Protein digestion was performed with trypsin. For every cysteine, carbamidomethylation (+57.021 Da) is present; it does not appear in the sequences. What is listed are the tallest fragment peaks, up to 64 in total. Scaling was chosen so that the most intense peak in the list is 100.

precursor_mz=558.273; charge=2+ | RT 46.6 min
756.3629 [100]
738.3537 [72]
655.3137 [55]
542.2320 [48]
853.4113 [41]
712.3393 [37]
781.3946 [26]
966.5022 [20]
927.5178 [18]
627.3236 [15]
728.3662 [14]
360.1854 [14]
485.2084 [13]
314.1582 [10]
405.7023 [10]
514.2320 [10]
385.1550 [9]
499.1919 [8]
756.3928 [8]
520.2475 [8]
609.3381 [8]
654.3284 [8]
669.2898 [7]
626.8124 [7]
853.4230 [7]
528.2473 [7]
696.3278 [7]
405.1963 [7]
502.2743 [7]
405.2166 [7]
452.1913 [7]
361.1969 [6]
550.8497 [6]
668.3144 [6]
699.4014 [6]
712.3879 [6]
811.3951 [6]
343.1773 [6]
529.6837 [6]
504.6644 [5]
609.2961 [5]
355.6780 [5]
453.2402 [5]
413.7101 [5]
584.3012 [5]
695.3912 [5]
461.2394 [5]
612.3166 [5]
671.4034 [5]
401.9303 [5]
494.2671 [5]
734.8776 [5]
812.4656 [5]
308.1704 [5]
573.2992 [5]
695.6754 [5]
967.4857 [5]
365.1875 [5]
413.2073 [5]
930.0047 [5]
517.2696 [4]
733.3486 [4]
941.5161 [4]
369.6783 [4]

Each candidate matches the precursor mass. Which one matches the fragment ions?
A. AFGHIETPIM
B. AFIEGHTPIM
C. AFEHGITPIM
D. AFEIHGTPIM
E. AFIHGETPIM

AFEHGITPIM, listed as C.

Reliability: almost certain, 99%
Peak assignments: int. HGI at 308.1704; b7-H2O++ at 369.6783; y4 at 461.2394; b4 at 485.2084; b5 at 542.2320; a6 at 627.3236; b6 at 655.3137; a7 at 728.3662; b7-H2O at 738.3537; b7 at 756.3629; b8 at 853.4230; b9 at 966.5022